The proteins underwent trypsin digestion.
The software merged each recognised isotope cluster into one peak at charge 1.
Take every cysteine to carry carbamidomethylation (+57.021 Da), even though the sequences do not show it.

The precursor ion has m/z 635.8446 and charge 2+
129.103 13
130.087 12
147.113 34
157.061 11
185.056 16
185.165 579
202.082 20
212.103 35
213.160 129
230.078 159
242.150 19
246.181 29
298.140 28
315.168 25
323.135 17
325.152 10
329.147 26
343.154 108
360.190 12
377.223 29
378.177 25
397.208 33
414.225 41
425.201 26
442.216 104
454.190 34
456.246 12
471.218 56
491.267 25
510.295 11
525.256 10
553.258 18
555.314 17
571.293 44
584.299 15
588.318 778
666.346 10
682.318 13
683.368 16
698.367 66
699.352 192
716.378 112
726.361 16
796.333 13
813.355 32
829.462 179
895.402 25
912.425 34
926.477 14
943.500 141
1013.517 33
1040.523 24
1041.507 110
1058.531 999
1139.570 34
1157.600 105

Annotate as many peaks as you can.
y(1) +K = 147.113, y(2) +V = 246.181, y(3) +M = 377.223, y(4) +N = 491.267, y(5) +P = 588.318, y(6) +Q = 716.378, y(7) +I = 829.462, y(8) +N = 943.500, y(9) +N(deam) = 1058.531, y(10) +V = 1157.600, b(2) +LV = 213.160, b(5) +N(deam)NI = 555.314, b(6) +Q = 683.368, y(1)-H2O = 129.103, y(1)-NH3 = 130.087, y(5)-NH3 = 571.293, y(6)-NH3 = 699.352, y(8)-NH3 = 926.477, y(9)-NH3 = 1041.507, b(4)-NH3 = 425.201, b(6)-NH3 = 666.346, a(2) = 185.165, N(deam)N-CO internal = 202.082, PN internal = 212.103, N(deam)N internal = 230.078, IQ internal = 242.150, VN(deam)N internal = 329.147, PNMV internal = 442.216, N(deam)NIQ internal = 471.218

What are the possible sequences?
LVN(deam)NIQPNMVK
Match probability: 98%
Other possibilities: none in contention

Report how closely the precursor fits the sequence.
The theoretical value, m/z 635.8448, yields a relative error of -0.4 ppm.

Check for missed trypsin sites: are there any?
No.